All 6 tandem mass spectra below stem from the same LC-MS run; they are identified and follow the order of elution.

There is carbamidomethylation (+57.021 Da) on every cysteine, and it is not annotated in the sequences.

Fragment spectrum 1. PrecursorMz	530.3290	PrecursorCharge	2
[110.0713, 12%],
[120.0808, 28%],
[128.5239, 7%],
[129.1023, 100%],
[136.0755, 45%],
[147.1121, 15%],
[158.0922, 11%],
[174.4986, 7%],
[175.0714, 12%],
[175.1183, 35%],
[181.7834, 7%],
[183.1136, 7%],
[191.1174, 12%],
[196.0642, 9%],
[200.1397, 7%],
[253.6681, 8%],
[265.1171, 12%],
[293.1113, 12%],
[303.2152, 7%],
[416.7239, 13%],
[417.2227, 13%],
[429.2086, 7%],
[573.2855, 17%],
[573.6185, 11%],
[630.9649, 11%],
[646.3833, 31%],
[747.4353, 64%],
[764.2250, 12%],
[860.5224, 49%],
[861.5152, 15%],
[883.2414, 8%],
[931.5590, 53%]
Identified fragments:
- 158.0922: y1-NH3
- 175.1183: y1
- 183.1136: b2-NH3
- 200.1397: b2
- 646.3833: y6
- 747.4353: y7
- 860.5224: y8
- 931.5590: y9
Top candidate: KAITGTVLTR (0.99)
Chemical formula: C46H86N14O14
Error: -1.3 ppm
Matched intensity: 39%
Taxon: Mus musculus

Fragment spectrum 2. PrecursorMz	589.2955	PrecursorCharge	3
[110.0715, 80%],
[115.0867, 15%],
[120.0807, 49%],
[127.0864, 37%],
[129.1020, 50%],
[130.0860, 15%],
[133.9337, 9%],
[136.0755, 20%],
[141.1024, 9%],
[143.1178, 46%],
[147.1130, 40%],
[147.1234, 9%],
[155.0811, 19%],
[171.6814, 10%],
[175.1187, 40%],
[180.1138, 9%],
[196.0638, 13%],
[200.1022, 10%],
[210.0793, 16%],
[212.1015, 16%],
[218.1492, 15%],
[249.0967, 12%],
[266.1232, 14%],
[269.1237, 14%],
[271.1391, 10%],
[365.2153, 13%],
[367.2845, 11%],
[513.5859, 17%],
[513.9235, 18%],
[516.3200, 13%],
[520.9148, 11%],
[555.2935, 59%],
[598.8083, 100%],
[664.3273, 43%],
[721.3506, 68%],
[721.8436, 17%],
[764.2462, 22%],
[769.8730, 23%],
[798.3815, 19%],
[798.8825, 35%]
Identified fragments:
- 110.0715: imm. H
- 127.0864: int(GP-CO)
- 143.1178: a2
- 155.0811: int(GP)
- 175.1187: y1
- 212.1015: int(PN)
- 269.1237: int(GPN)
- 513.5859: y14 3+
- 513.9235: y14 3+ M+1
- 555.2935: y10 2+
- 598.8083: y11 2+
- 664.3273: y12 2+
- 721.3506: y13 2+
- 769.8730: y14 2+
- 798.3815: y15 2+
- 798.8825: y15 2+ M+1
Top candidate: GLGPNMSSTPAHEVGRR (0.90)
Chemical formula: C72H120N26O24S
Error: -2.4 ppm
Matched intensity: 61%
Taxon: Mus musculus

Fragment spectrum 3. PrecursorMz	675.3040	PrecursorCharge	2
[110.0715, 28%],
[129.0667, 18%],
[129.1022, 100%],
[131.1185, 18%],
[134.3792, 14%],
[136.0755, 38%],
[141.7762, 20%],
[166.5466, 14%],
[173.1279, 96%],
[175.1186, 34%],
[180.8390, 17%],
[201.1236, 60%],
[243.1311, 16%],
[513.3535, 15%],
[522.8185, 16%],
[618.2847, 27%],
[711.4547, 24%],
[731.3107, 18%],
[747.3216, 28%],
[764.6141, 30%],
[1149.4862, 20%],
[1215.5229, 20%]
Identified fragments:
- 173.1279: a2
- 175.1186: y1
- 201.1236: b2
- 618.2847: y5
- 747.3216: y6
- 1149.4862: y9
Top candidate: SIECLEEDAQR (0.90)
Chemical formula: C53H88N16O23S
Error: +0.4 ppm
Matched intensity: 39%
Taxon: Mus musculus

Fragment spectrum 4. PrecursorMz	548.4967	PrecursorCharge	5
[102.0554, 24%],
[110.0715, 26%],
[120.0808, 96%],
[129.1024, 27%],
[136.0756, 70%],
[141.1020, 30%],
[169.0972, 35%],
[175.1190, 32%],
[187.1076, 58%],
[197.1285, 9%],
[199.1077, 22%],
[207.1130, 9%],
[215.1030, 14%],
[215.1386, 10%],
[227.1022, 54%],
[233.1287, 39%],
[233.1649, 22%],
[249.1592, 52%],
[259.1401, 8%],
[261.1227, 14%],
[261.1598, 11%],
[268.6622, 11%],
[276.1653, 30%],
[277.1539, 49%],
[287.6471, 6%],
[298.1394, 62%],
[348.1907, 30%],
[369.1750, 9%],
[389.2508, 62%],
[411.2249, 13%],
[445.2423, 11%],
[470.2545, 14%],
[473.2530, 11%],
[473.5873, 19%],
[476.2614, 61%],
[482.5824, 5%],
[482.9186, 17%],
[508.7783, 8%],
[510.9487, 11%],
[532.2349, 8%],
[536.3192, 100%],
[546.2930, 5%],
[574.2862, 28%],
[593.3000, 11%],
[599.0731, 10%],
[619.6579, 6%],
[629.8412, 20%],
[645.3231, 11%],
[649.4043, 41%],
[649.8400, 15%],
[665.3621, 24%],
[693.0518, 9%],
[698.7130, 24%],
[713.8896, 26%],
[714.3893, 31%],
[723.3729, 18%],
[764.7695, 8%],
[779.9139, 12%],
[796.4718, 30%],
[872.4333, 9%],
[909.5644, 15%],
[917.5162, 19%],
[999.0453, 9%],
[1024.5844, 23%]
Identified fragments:
- 102.0554: imm. E
- 110.0715: imm. H
- 120.0808: imm. F
- 136.0756: imm. Y
- 141.1020: int(AP-CO)
- 169.0972: int(AP)
- 175.1190: y1
- 197.1285: int(IT-H2O)
- 199.1077: int(PE-CO)
- 215.1386: int(IT)
- 227.1022: int(PE)
- 233.1287: int(PY-CO)
- 233.1649: int(IF-CO)
- 249.1592: a2
- 259.1401: b2-H2O
- 261.1227: int(PY)
- 261.1598: int(IF)
- 268.6622: y4 2+
- 276.1653: y2
- 277.1539: b2
- 298.1394: int(APE)
- 348.1907: b3
- 369.1750: int(APEA)
- 389.2508: y3
- 445.2423: b4
- 536.3192: y4
- 546.2930: a5
- 574.2862: b5
- 645.3231: b6
- 649.4043: y5
- 698.7130: y17 3+
- 796.4718: y6
- 909.5644: y7
- 917.5162: y15 2+
- 999.0453: y16 2+
- 1024.5844: y8
Top candidate: IYAPEAPYTSHDKLKDIFLFITR (0.99)
Chemical formula: C130H196N30O35
Error: -0.3 ppm
Matched intensity: 70%
Taxon: Mus musculus

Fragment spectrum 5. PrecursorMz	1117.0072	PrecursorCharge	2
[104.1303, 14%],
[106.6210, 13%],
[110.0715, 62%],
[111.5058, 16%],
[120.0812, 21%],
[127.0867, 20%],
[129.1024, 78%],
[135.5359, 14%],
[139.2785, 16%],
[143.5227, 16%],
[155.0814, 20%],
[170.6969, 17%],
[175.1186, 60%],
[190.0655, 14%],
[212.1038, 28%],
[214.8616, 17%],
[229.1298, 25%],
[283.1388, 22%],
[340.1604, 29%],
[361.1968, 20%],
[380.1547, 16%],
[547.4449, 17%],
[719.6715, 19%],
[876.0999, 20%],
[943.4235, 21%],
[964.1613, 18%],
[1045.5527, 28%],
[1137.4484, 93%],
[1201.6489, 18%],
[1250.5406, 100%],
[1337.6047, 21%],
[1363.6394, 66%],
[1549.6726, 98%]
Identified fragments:
- 127.0867: a2
- 155.0814: b2
- 175.1186: y1
- 212.1038: b3
- 283.1388: int(PGQ)
- 340.1604: b4
- 361.1968: y2
- 380.1547: b5-NH3
- 1137.4484: y8
- 1250.5406: y9
- 1363.6394: y10
Top candidate: GPGQGTWWLLCQTEEEWR (0.90)
Chemical formula: C100H141N27O30S
Error: -2.7 ppm
Matched intensity: 45%
Taxon: Mus musculus

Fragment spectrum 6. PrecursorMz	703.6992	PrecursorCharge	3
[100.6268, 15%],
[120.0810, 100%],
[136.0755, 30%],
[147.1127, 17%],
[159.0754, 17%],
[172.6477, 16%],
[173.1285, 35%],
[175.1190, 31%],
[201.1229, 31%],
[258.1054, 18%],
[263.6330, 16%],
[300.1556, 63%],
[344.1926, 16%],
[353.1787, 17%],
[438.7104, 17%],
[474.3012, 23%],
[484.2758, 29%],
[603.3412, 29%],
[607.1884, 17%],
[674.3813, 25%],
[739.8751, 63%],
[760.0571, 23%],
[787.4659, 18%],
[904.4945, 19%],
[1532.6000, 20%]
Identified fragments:
- 120.0810: imm. F
- 159.0754: a2
- 175.1190: y1
- 300.1556: b3
- 344.1926: y3-NH3
- 474.3012: y4
- 484.2758: b5
- 603.3412: y5
- 674.3813: y6
- 739.8751: y14 2+
- 787.4659: y7
Top candidate: ADILAFPSSGFTDLAEIVSR (0.90)
Chemical formula: C95H149N23O31
Error: -1.5 ppm
Matched intensity: 59%
Taxon: Mus musculus

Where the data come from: The sample comes from Mus musculus. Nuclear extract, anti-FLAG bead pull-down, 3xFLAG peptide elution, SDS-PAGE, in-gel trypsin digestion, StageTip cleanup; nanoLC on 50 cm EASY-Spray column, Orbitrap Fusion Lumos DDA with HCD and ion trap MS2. Sample details: strain: E14 embryonic stem cells; material: nuclear extract; genotype: endogenous N-terminal FLAG-HA-tagged Kat6b; treatment: FLAG affinity purification, bait KAT6B; extract: anti-FLAG pull-down eluate, in-gel trypsin digest. For digestion, trypsin was used. The fragmentation method was HCD, and the measurements were made on Orbitrap Fusion Lumos.